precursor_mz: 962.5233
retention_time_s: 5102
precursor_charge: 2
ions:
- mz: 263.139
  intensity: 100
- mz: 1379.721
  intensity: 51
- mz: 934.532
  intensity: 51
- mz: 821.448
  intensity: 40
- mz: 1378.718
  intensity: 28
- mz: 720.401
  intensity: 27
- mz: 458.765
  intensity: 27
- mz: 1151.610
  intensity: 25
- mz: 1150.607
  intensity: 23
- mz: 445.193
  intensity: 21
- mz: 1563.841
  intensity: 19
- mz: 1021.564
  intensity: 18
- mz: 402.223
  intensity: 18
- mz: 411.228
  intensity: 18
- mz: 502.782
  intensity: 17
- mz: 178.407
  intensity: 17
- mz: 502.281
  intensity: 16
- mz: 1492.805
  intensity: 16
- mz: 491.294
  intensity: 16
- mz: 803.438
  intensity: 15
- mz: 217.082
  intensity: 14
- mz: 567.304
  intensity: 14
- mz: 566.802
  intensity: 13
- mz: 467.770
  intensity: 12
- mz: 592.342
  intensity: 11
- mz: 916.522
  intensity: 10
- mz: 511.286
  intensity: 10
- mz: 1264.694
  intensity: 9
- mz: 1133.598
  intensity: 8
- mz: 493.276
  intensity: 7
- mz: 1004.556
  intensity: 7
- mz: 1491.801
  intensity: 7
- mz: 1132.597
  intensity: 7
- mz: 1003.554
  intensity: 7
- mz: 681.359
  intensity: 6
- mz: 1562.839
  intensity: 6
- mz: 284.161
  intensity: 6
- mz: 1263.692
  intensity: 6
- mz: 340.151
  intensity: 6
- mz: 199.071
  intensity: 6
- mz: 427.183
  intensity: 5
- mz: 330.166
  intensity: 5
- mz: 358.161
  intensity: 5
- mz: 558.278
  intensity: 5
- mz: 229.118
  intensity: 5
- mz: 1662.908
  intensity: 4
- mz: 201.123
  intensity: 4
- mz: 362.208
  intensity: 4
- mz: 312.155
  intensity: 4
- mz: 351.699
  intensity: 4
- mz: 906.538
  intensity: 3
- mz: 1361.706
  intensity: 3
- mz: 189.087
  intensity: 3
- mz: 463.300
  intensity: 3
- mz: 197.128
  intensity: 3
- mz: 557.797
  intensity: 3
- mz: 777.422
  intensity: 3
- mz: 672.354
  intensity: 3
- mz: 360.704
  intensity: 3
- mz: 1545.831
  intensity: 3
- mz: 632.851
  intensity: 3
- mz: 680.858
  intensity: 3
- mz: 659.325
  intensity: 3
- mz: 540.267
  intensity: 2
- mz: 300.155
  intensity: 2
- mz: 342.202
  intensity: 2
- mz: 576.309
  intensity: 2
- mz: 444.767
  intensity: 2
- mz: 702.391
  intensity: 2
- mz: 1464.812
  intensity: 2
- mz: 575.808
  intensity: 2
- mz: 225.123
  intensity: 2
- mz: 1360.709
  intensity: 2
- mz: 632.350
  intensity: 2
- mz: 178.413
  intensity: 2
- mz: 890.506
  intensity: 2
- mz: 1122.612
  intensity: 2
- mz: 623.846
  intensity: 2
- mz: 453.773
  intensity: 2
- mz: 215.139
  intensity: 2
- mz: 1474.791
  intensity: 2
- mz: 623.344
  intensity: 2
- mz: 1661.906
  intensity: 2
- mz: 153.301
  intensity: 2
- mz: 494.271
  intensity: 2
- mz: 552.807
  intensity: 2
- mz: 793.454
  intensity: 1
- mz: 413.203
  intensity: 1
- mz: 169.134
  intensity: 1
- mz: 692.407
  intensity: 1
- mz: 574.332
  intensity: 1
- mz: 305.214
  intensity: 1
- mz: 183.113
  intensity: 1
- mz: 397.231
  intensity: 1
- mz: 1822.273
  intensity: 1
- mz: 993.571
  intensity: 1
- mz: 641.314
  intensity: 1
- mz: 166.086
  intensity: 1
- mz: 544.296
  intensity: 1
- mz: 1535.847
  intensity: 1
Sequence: [+304.2071]-WTQTLSELDLAVPF
Probability correct: 0.99
Next best: nothing close
Formula: C84[13C]7H139N17[15N]2O26
Share of listed intensity explained: 60%
Bond coverage: 13 of 13
Order not fixed by the main ion series: none
Labelled peaks:
166.086  y1
169.134  int. VP-CO
183.113  int. LS-H2O
189.087  int. SE-CO
197.128  int. VP
199.071  int. SE-H2O
201.123  int. LS
215.139  int. TL
217.082  int. SE
229.118  int. LD
263.139  y2
300.155  int. DLA
305.214  cleaved tag
312.155  int. LSE-H2O
330.166  int. LSE
340.151  int. ELD-H2O
342.202  int. LDL
358.161  int. ELD
362.208  y3
445.193  int. SELD
463.300  a1
491.294  b1
574.332  b2-H2O
592.342  b2
692.407  a3
702.391  b3-H2O
720.401  b3
793.454  a4
803.438  b4-H2O
821.448  b4
906.538  a5
916.522  b5-H2O
934.532  b5
993.571  a6
1003.554  b6-H2O
1004.556  b6-H2O iso1
1021.564  b6
1122.612  a7
1132.597  b7-H2O
1133.598  b7-H2O iso1
1150.607  b7
1151.610  b7 iso1
1263.692  b8
1264.694  b8 iso1
1360.709  b9-H2O
1378.718  b9
1491.801  b10
1562.839  b11
1661.906  b12

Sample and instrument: Sample organism: Homo sapiens. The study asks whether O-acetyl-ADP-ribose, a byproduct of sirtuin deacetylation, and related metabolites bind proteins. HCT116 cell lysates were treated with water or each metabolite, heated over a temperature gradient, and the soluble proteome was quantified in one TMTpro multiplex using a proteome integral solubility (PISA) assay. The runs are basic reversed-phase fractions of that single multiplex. Recorded for this sample: strain: HCT116; material: cell lysate; extract: soluble fraction after 48-58 °C heat gradient; multiplexed treatments: water control, O-acetyl-ADP-ribose, ADP-ribose, nicotinamide, NAD, AMP (1 mM each). The digest was prepared with trypsin. Instrument = Orbitrap Fusion Lumos; fragmentation = HCD.